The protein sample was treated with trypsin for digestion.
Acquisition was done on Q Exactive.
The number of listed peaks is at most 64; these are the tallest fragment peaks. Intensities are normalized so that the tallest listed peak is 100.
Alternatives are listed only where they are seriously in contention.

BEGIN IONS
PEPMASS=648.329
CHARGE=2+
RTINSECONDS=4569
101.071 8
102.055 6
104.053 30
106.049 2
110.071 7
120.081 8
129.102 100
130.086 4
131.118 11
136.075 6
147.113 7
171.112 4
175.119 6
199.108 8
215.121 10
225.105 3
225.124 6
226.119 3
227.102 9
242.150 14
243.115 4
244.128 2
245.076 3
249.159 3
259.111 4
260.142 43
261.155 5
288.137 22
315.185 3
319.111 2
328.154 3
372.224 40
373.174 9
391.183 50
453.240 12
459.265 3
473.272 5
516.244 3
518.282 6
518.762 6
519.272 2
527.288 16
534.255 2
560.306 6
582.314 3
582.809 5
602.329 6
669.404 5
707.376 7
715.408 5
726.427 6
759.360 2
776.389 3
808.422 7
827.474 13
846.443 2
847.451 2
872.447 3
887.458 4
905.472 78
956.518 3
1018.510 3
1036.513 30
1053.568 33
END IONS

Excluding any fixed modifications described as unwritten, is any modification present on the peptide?
Modifications to report: none.

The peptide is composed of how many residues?
Its length is 12 residues.

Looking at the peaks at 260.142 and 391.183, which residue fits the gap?
Between the peaks lies a gap of 131.041, matching methionine (M), for which the residue mass is 131.040.

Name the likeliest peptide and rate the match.
MKMPTFSTPGAK - 0.99

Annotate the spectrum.
| m/z | ion |
|---|---|
| 129.10 | y1-H2O |
| 905.47 | y9 |
| 391.18 | b3 |
| 260.14 | b2 |
| 372.22 | y4 |
| 104.05 | immonium M |
| 1036.51 | y10 |
| 453.24 | y9²⁺ |
| 373.17 | b3-H2O |
| 199.11 | internal PT |
| 120.08 | immonium F |
| 147.11 | y1 |
| 808.42 | y8 |
| 707.38 | y7 |
| 518.76 | y10²⁺ |
| 560.31 | y6 |
| 473.27 | y5 |
| 582.81 | y11²⁺ |
| 130.09 | y1-NH3 |
| 887.46 | y9-H2O |
| 171.11 | internal PT-CO |
| 243.12 | b2-NH3 |
| 226.12 | internal PGA |
| 1018.51 | y10-H2O |
| 534.26 | internal PTFST |